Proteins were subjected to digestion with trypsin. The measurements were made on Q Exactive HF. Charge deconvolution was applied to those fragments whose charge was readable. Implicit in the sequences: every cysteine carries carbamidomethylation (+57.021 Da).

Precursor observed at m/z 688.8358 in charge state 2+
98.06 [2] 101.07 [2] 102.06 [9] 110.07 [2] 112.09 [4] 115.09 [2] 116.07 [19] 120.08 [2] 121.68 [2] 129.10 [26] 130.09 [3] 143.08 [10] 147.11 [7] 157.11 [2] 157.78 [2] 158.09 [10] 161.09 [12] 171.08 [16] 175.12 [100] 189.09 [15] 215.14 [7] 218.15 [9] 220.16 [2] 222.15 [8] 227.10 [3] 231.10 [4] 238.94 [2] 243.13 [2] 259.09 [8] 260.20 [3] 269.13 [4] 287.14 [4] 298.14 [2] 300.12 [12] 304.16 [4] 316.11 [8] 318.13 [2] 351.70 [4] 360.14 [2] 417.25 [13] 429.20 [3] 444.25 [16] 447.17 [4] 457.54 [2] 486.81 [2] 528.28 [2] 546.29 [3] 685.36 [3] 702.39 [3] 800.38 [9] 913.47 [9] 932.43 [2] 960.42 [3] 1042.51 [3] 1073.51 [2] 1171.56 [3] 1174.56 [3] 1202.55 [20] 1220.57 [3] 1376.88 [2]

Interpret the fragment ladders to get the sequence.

Precursor m/z = 688.8358, charge = 2+, neutral mass = 1375.657 Da.

Take water plus a proton (19.018) as the start and read the y series from the C-terminus:
y1 175.12: +156.10 = R
y2 304.16: +129.04 = E
y3 417.25: +113.09 = L/I
y4 546.29: +129.04 = E
y5 702.39: +156.10 = R
Last y ion to MH+: 674.27 = an unassigned stretch

b series | from N-terminus | start H+ (1.007):
b2 189.09: +188.08 = possibly S + T (order not shown)
b3 318.13: +129.04 = E
b4 447.17: +129.04 = E
b ion 960.42: +513.25 = an unassigned stretch
b ion 1073.51: +113.09 = L/I
b ion 1202.55: +129.04 = E
Last b -> MH+ - H2O (whole peptide): 156.10 = R

Between the cleavages of b 447.17 and y 702.39, by the precursor mass: 228.11 = possibly D + L/I, or E + V, or M + P (order not shown)

These steps get as far as <gap 188.08>EE<gap 228.11>RELER, leaving the gaps open. Read L as L or I.

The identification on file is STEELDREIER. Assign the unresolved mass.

ST weighs 188.080, for the gap of 188.08.
LD weighs 228.111, for the gap of 228.11.
Peptide mass: 1375.658 Da (calculated).

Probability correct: 99%
Matched peaks:
- E immonium, 102.06
- R-NH3 immonium, 112.09
- y1-H2O, 157.11
- y1-NH3, 158.09
- a2, 161.09
- b2-H2O, 171.08
- y1, 175.12
- b2, 189.09
- EL-CO internal, 215.14
- TE internal, 231.10
- EL internal, 243.13
- EE internal, 259.09
- y2-NH3, 287.14
- b3-H2O, 300.12
- y2, 304.16
- b3, 318.13
- y5++, 351.70
- TEE internal, 360.14
- y3, 417.25
- b4, 447.17
- y4-H2O, 528.28
- y4, 546.29
- y5-NH3, 685.36
- y5, 702.39
- y6-NH3, 800.38
- y7-NH3, 913.47
- a8, 932.43
- b8, 960.42
- y8-NH3, 1042.51
- b9, 1073.51
- y9-NH3, 1171.56
- a10, 1174.56
- b10, 1202.55